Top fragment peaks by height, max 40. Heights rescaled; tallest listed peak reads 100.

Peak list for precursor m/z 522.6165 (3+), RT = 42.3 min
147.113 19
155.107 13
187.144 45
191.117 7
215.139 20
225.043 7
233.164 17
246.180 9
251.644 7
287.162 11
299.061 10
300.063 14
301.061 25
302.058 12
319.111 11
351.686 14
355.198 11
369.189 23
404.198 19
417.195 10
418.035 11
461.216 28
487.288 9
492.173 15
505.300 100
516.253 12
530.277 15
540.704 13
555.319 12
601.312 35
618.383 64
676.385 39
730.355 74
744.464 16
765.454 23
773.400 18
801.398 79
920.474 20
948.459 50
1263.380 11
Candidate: MREIAEAFLGTTVK - confident, 99%
Modified residues: none | Matched intensity: 53% | Backbone bonds with an ion: 9 of 13 | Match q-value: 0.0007 | From protein: Heat shock 70 kDa protein 2 (HSP70-2, P22954) | Protein positions: 131-144 | Taxon: Arabidopsis thaliana | Order taken from the database: M1-E3, G10-T12
Peak annotations:
147.113 19 y1
155.107 13 unknown
187.144 45 unknown
191.117 7 unknown
215.139 20 unknown
225.043 7 unknown
233.164 17 unknown
246.180 9 y2
251.644 7 unknown
287.162 11 unknown
299.061 10 unknown
300.063 14 unknown
301.061 25 unknown
302.058 12 unknown
319.111 11 unknown
351.686 14 unknown
355.198 11 unknown
369.189 23 unknown
404.198 19 unknown
417.195 10 b3
418.035 11 unknown
461.216 28 unknown
487.288 9 y5-H2O
492.173 15 unknown
505.300 100 y5
516.253 12 unknown
530.277 15 b4
540.704 13 unknown
555.319 12 unknown
601.312 35 b5
618.383 64 y6
676.385 39 unknown
730.355 74 b6
744.464 16 unknown
765.454 23 y7
773.400 18 a7
801.398 79 b7
920.474 20 unknown
948.459 50 b8
1263.380 11 unknown

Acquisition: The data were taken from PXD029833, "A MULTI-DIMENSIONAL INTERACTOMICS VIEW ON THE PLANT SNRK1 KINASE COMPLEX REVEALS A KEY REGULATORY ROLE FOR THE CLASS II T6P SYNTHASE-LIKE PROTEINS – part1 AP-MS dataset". organism=Arabidopsis thaliana. enzyme=trypsin.